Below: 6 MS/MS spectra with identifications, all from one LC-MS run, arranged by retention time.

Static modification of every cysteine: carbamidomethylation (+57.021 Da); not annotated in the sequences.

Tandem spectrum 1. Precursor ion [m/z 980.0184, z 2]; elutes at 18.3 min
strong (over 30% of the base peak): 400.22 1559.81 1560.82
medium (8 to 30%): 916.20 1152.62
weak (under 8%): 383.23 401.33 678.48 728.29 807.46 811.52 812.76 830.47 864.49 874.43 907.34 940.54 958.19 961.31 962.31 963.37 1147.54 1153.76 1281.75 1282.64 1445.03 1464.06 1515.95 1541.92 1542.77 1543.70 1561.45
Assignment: AVRETLAAKPDEYDPRK (confidence 90%)
Precursor error: +0.1 ppm
Protein's organism: Bacillus subtilis
Order taken from the database: A1-K9, P10-D11, Y13-D14, P15-K17
Assignments:
m/z 400.22: y3
m/z 401.33: y3 iso1
m/z 807.46: y6
m/z 940.54: b9
m/z 1152.62: b11
m/z 1153.76: b11 iso1
m/z 1281.75: b12
m/z 1282.64: b12 iso1
m/z 1541.92: b14-H2O
m/z 1542.77: b14-NH3
m/z 1543.70: b14-NH3 iso1
m/z 1559.81: b14
m/z 1560.82: b14 iso1

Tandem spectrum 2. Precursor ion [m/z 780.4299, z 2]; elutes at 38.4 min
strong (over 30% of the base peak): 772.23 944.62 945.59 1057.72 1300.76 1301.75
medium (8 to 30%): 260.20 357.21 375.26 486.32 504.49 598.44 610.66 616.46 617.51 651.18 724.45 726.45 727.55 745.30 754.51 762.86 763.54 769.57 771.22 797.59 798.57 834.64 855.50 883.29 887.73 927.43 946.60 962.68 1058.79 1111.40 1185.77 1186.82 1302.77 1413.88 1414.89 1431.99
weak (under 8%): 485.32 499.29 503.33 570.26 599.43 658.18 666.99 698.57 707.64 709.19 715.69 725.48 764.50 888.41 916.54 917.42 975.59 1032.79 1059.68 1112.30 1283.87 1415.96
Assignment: VNREVQAFLQDLK (confidence 99%)
Precursor error: -1.0 ppm
Protein's organism: Bacillus subtilis
Order taken from the database: V1-E4
Assignments:
m/z 260.20: y2
m/z 375.26: y3
m/z 485.32: y4-H2O
m/z 486.32: y4-NH3
m/z 499.29: b4
m/z 503.33: y4
m/z 598.44: b5
m/z 616.46: y5
m/z 617.51: y5 iso1
m/z 651.18: b11^2+
m/z 707.64: b12^2+
m/z 726.45: b6
m/z 727.55: b6 iso1
m/z 763.54: y6
m/z 764.50: y6 iso1
m/z 769.57: a7
m/z 797.59: b7
m/z 798.57: b7 iso1
m/z 834.64: y7
m/z 916.54: a8
m/z 944.62: b8
m/z 945.59: b8 iso1
m/z 962.68: y8
m/z 1057.72: b9
m/z 1058.79: b9 iso1
m/z 1185.77: b10
m/z 1186.82: b10 iso1
m/z 1283.87: b11-NH3
m/z 1300.76: b11
m/z 1301.75: b11 iso1
m/z 1413.88: b12
m/z 1414.89: b12 iso1

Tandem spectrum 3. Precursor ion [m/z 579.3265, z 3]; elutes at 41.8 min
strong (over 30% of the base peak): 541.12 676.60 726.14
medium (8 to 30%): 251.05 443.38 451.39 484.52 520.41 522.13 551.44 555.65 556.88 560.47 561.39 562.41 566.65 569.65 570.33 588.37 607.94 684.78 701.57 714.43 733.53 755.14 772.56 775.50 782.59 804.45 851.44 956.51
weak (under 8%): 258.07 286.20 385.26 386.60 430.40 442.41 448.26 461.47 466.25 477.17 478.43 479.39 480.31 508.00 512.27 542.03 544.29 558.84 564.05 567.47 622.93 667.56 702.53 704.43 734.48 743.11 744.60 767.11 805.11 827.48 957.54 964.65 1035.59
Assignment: DGLVHISELALERVGK (confidence 99%)
Precursor error: -3.0 ppm
Protein's organism: Bacillus subtilis
Order taken from the database: E12-V14, G15-K16
Assignments:
m/z 385.26: b4
m/z 442.41: y4-NH3
m/z 443.38: y8^2+
m/z 451.39: y12^3+
m/z 484.52: y13^3+
m/z 508.00: y9^2+
m/z 522.13: b5 or y14^3+
m/z 541.12: y15^3+
m/z 551.44: y10^2+
m/z 570.33: y5-H2O
m/z 588.37: y5
m/z 607.94: y11^2+
m/z 676.60: y12^2+
m/z 701.57: y6
m/z 702.53: y6 iso1
m/z 704.43: b7-H2O
m/z 726.14: y13^2+
m/z 767.11: b14^2+
m/z 772.56: y7
m/z 782.59: y14^2+
m/z 851.44: b8
m/z 964.65: b9
m/z 1035.59: b10

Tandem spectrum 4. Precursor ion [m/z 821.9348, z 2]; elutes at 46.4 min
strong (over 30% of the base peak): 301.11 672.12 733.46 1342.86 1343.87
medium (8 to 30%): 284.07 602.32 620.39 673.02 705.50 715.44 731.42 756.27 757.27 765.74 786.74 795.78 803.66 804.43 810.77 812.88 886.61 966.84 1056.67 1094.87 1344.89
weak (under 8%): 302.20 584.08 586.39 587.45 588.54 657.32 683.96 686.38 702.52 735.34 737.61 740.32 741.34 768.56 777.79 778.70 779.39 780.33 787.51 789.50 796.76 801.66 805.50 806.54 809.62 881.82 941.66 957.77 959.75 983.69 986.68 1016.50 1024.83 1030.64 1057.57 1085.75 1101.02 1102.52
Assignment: YHPCQALADLLTIK (confidence 99%)
Precursor error: +0.1 ppm
Protein's organism: Bacillus subtilis
Order taken from the database: Y1-H2, P3-C4, L7-A8, L10-K14
Assignments:
m/z 301.11: b2
m/z 587.45: y5
m/z 672.12: y12^2+
m/z 686.38: b5
m/z 702.52: y6
m/z 731.42: y13-H2O^2+
m/z 740.32: b6-NH3
m/z 812.88: precursor-H2O^2+
m/z 886.61: y8
m/z 941.66: b8
m/z 957.77: y9
m/z 1056.67: b9
m/z 1057.57: b9 iso1
m/z 1085.75: y10
m/z 1342.86: y12
m/z 1343.87: y12 iso1

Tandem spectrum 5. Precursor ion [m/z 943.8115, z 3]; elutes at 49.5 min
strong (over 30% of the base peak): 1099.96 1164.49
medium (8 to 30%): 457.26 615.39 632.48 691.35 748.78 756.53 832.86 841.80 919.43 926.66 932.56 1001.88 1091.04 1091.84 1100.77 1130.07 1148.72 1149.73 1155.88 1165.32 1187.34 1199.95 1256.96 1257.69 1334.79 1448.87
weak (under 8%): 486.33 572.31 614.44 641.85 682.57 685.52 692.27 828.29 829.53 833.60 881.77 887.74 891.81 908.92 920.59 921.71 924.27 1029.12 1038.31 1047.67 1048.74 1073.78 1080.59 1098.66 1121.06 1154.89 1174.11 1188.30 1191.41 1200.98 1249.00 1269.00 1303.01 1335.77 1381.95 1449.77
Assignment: LGFNAEPVRLGQVNGETQYALDYFK (confidence 99%)
Precursor error: -0.2 ppm
Protein's organism: Bacillus subtilis
Order taken from the database: L1-F3, P7-V8, R9-G11, Q12-V13, G15-E16, Q18-Y19, F24-K25
Assignments:
m/z 457.26: y3
m/z 486.33: b5-NH3
m/z 572.31: y4
m/z 614.44: b6-H2O
m/z 615.39: b6-NH3
m/z 632.48: b6
m/z 682.57: b13-H2O^2+
m/z 685.52: y5
m/z 691.35: b13^2+
m/z 748.78: b14^2+
m/z 756.53: y6
m/z 841.80: b16^2+
m/z 1001.88: y17^2+
m/z 1047.67: y8
m/z 1099.96: y19^2+
m/z 1130.07: b21^2+
m/z 1148.72: y9
m/z 1149.73: y9 iso1
m/z 1154.89: b11
m/z 1164.49: y20^2+
m/z 1187.34: b22^2+
m/z 1199.95: y21^2+
m/z 1256.96: y22^2+
m/z 1269.00: b23^2+
m/z 1334.79: y11
m/z 1335.77: y11 iso1
m/z 1381.95: b13
m/z 1448.87: y12
m/z 1449.77: y12 iso1

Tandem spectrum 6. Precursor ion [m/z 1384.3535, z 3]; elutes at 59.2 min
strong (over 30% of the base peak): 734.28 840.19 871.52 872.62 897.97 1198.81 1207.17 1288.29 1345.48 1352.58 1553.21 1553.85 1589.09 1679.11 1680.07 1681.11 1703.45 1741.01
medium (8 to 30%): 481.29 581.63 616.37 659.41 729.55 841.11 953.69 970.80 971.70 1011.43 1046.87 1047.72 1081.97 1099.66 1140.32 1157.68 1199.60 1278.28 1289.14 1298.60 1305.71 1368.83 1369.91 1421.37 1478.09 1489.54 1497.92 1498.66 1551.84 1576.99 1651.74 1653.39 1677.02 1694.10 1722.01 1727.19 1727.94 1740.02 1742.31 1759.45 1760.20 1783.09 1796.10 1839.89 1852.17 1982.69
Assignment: STLFNAITQAGAESANYPFCTIDPNVGIVEVPDDRLQK (confidence 90%)
Precursor error: +1.7 ppm
Protein's organism: Bacillus subtilis
Order taken from the database: S1-F4, N5-A6, I7-A10, G11-A15, P18-D23, P24-V26, G27-I28, P32-D33, D34-K38
Assignments:
m/z 616.37: b6-H2O
m/z 659.41: y5
m/z 729.55: b7-H2O
m/z 840.19: y15^2+
m/z 871.52: y7
m/z 953.69: y8-NH3
m/z 970.80: y8
m/z 1099.66: y9
m/z 1157.68: b12-H2O
m/z 1198.81: y10
m/z 1288.29: y22^2+
m/z 1345.48: y23^2+
m/z 1368.83: y12
m/z 1553.21: y28^2+
m/z 1576.99: b16
m/z 1679.11: y15
m/z 1680.07: y15 iso1
m/z 1694.10: y31-H2O^2+
m/z 1722.01: b17-H2O
m/z 1740.02: b17
m/z 1759.45: y32^2+
m/z 1852.17: y34^2+

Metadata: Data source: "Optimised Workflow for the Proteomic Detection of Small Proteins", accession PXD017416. Derived from Bacillus subtilis subsp. subtilis str. 168. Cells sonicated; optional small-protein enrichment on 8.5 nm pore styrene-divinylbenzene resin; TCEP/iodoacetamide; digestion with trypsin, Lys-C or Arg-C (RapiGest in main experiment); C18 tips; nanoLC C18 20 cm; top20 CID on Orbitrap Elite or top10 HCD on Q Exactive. Sample details: strain: 168 trp+; material: cells (intracellular proteins); extract: Lys-C digest; method: LTQ Orbitrap Elite, CID. Cleavage enzyme: trypsin. The peptide ions were fragmented by CID. Expect fragment mass errors of up to 0.5 m/z.